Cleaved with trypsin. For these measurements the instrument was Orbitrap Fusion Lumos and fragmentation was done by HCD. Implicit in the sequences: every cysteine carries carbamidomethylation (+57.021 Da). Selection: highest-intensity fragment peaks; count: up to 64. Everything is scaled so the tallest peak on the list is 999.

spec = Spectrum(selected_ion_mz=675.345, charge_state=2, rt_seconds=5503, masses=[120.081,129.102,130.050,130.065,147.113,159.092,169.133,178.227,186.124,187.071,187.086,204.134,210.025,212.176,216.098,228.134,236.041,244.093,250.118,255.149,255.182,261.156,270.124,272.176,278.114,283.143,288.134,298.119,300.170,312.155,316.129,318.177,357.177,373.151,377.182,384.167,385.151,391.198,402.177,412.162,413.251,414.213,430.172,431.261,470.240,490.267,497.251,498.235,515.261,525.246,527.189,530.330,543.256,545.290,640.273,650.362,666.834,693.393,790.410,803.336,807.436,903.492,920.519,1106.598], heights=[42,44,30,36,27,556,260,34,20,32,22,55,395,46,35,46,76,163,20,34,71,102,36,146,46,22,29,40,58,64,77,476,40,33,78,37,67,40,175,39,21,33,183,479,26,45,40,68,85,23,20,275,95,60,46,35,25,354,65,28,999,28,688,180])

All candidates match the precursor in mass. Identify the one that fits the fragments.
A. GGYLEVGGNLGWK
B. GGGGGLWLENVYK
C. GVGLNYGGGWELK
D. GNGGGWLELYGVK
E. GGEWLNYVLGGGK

E = GGEWLNYVLGGGK. Matched b and y ions by option: 3 for A, 1 for B, 1 for C, 1 for D and 13 for E.

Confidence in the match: 0.99
Assigned peaks:
  147.11 y1
  204.13 y2
  261.16 y3
  318.18 y4
  431.26 y5
  530.33 y6
  693.39 y7
  807.44 y8
  920.52 y9
  1106.60 y10
  244.09 b3
  430.17 b4
  543.26 b5
  129.10 y1-18
  186.12 y2-18
  790.41 y8-17
  903.49 y9-17
  545.29 y10-17(2+)
  412.16 b4-18
  525.25 b5-18
  640.27 b6-17
  803.34 b7-17
  216.10 a3
  402.18 a4
  515.26 a5
  666.83 p-17(2+)
  187.07 int. GE
  228.13 int. LN
  250.12 int. NY-28
  272.18 int. WL-28
  278.11 int. NY
  288.13 int. EW-28
  298.12 int. EW-18
  300.17 int. WL
  316.13 int. EW
  373.15 int. GEW
  377.18 int. NYV
  391.20 int. LNY
  414.21 int. WLN
  490.27 int. LNYV
  159.09 imm. W